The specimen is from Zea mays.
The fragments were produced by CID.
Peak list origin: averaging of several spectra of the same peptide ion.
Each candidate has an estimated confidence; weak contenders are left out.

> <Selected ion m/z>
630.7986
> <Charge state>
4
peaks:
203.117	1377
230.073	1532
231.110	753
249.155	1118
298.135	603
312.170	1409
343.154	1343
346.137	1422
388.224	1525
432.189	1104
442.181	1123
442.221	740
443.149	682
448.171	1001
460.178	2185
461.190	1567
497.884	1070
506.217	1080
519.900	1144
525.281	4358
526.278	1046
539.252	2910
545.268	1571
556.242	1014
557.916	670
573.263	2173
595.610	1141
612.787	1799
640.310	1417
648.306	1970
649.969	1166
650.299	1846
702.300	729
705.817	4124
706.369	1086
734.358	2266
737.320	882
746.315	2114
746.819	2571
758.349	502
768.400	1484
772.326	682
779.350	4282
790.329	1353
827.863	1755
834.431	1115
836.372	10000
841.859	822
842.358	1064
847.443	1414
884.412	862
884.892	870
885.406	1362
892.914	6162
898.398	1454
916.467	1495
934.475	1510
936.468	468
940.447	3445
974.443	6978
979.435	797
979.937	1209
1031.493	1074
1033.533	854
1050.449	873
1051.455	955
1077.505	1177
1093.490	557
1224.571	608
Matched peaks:
y15^2	836.372
y17^2	974.443
y16^2	892.914
y5	525.281
y14^2	779.350
y13^2	705.817
y9	940.447
y10^2	539.252
b4	460.178
b5	573.263
y12^2	648.306
y17^3 isotope	650.299
y11^2	612.787
y15-NH3^2	827.863
a5	545.268
internal-N(+0.98)N	230.073
y4	388.224
y7	768.400
b3	346.137
y6	640.310
a2	203.117
internal-N(+0.98)NI	343.154
y10	1077.505
y17^3	649.969
y14^3	519.900
y16^3	595.610
a4	432.189
internal-N(+0.98)NIY	506.217
y5 isotope	526.278
b5-NH3	556.242
internal-NFDA	448.171
b2	231.110
y8^2	442.221
b4-NH3	443.149
y15^3	557.916
y11	1224.571
b9-NH3	1093.490
Top candidate: MVN(+0.98)NIYLNFDAFHGDKDHGGVR
Est. probability: 90%
Other contenders: MVNN(+0.98)IYLNFDAFHGDKDHGGVR (prob. 10%)
Formula: C111H162N32O34S
Calculated mass: 2519.1652 Da
Matched intensity: 68%
Backbone bonds with an ion: 17 of 21